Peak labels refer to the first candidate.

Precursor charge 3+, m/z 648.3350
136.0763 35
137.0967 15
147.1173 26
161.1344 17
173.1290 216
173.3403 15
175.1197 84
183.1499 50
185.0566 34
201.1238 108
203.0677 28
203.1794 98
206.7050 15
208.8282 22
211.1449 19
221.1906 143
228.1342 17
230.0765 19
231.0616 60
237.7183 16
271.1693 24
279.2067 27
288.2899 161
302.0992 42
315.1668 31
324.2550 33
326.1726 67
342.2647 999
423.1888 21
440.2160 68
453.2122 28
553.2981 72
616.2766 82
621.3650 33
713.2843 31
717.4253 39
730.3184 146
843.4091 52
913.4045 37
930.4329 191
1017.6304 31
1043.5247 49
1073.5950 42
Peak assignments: {"175.1197": "y1 +R", "453.2122": "y3 +YD", "616.2766": "y4 +Y", "730.3184": "y5 +N", "843.4091": "y6 +L", "930.4329": "y7 +S", "1043.5247": "y8 +L", "201.1238": "b2 +SL", "713.2843": "y5-NH3", "913.4045": "y7-NH3", "173.1290": "a2", "315.1668": "int. SLN", "326.1726": "int. PLD", "440.2160": "int. PLDN", "553.2981": "int. PLDNL", "136.0763": "immonium Y"}
Candidate peptides:
1. SLFPLDNLLSLNYYDR (prob. 99%)
Mods: none | Elemental formula: C90H135N21O27 | Theoretical neutral mass: 1941.9836 Da | Precursor mass error: -0.2 ppm | Share of listed intensity explained: 39% | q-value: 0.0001 | Precursor neutral mass: 1941.983 Da | Stretches of unproven order: S1-L2, F3-L8, Y14-D15

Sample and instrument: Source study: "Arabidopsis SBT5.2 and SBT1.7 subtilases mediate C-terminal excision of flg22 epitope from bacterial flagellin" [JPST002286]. Recorded for this sample: organism: Arabidopsis thaliana; strain: Columbia; material: submerged culture medium; genotype: wild type; medium: B5 liquid medium with 1% sucrose; extract: Lys-C/trypsin digest. The protease used was trypsin. Spectra from Q Exactive, fragmentation method HCD.